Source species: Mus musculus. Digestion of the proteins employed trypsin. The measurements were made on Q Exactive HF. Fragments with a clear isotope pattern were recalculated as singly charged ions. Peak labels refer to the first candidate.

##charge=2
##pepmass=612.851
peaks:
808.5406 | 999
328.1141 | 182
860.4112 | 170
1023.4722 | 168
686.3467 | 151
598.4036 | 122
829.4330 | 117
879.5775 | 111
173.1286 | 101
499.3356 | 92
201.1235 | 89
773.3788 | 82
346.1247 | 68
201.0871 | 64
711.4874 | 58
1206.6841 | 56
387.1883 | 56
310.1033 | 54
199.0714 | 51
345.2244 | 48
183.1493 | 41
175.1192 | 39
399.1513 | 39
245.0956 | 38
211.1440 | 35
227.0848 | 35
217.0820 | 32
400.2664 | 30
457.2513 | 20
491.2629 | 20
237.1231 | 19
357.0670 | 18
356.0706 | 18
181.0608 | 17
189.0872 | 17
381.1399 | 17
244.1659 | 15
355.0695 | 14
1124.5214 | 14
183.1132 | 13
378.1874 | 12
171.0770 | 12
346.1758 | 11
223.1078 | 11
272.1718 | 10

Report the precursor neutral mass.
Neutral mass: 1223.687 Da; formula: (m/z − 1.00728) × 2.

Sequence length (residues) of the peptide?
The peptide is 11 residues long.

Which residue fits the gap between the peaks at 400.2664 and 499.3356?
The gap equals 99.0692 and corresponds to valine (V), which has a residue mass of 99.0684.

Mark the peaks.
* 244.1659 = y2
* 400.2664 = y3
* 499.3356 = y4
* 598.4036 = y5
* 711.4874 = y6
* 808.5406 = y7
* 879.5775 = y8
* 217.0820 = b2
* 346.1247 = b3
* 199.0714 = b2-18
* 328.1141 = b3-18
* 399.1513 = b4-18
* 189.0872 = a2
* 183.1493 = internal-PL-28
* 201.0871 = internal-EA
* 211.1440 = internal-PL

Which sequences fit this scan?
- ESEAPLVVRPK - 99%

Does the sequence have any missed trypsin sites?
None present.